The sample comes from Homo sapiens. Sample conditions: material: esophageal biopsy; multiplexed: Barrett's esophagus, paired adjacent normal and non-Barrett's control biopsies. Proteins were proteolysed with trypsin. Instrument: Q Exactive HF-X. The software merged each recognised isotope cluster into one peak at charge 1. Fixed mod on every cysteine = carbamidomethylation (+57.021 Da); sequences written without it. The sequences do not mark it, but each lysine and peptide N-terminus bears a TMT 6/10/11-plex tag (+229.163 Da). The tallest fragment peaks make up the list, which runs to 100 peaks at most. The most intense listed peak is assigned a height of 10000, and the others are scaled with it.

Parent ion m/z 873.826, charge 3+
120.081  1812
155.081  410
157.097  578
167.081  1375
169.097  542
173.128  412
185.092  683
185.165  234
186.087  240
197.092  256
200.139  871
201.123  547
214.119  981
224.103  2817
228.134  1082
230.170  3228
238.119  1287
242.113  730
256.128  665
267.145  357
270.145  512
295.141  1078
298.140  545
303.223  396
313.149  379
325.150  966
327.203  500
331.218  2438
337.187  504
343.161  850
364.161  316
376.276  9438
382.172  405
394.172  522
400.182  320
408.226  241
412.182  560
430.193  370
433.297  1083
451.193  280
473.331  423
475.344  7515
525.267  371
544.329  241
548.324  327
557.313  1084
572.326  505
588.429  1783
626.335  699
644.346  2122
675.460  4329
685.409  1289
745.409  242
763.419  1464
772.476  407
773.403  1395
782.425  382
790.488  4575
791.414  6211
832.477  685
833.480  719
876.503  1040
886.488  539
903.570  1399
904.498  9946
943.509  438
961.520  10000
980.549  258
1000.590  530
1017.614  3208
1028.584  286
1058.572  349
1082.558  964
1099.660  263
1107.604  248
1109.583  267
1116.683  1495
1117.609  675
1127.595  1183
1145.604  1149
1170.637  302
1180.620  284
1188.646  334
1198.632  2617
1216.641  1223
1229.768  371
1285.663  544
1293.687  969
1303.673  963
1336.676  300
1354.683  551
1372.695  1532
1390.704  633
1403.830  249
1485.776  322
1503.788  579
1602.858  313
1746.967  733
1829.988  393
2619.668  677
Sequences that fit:
#1 TPESFLGPSASSLVNLDSLVK (prob. 0.99)
Molecular formula: C112[13C]8H197N25[15N]2O37
Calculated mass: 2618.4573 Da
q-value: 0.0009
Protein's organism: Homo sapiens
Order not shown by the fragments: P2-E3
Assigned peaks: b7 961.520; b6 904.498; y1 376.276; y2 475.344; b5 791.414; y5 790.488; y4 675.460; cleaved tag 230.170; y7 1017.614; int(GPS-H2O) 224.103; b10-H2O 1198.632; b1 331.218; b4 644.346; imm F 120.081; y3 588.429; b12-H2O 1372.695; y8 1116.683; a5 763.419; y6 903.570; b5-H2O 773.403; int(PS-H2O) 167.081; int(PSA-H2O) 238.119; b10 1216.641; b9-H2O 1127.595; b9 1145.604; b3 557.313; int(NL) 228.134; a6 876.503; int(VN) 214.119; b11 1303.673; int(NL-CO) 200.139; int(NLD) 343.161; int(GPS) 242.113; b4-H2O 626.335; int(PS) 185.092; a9 1117.609; int(PSA) 256.128; b12 1390.704; b13 1503.788; int(PS-CO) 157.097; int(SL) 201.123; b11-H2O 1285.663; b6-H2O 886.488; y7-NH3 1000.590; int(LVN) 327.203; b7-H2O 943.509; int(SL-CO) 173.128; int(GP) 155.081; y5-H2O 772.476; a1 303.223; b16 1829.988; int(GPSA) 313.149; y9 1229.768; int(NLDS) 430.193; b8 1058.572; a10 1188.646; b13-H2O 1485.776; b14 1602.858; y8-NH3 1099.660; y11 1403.830